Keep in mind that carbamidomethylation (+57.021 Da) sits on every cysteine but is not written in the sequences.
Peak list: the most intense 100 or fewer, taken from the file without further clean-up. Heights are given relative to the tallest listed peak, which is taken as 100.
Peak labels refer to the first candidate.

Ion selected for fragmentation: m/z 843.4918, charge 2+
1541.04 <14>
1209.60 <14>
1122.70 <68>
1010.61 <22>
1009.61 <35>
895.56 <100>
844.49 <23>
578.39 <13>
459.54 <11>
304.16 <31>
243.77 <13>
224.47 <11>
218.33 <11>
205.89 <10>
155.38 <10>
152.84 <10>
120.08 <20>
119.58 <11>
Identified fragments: y8 at 895.56, y9 +N at 1009.61, y10 +I at 1122.70, b3 +VFG at 304.16, imm F at 120.08
Matches: {"VFGLM(+15.99)INPLVLQGIR": "90%"}
Calculated mass: 1684.9698 Da
Order taken from the database: V1-G3, L4-M5, P8-R15

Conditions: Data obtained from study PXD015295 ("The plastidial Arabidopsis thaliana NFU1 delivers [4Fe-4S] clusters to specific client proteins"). Organism of origin: Arabidopsis thaliana. Sample details: material: seedlings; time: 14 days; extract: anti-GFP co-immunoprecipitate. The protease here was trypsin. Instrument: Q Exactive. The peak lists were processed by MaxQuant, which moves fragments of known charge to their 1+ m/z.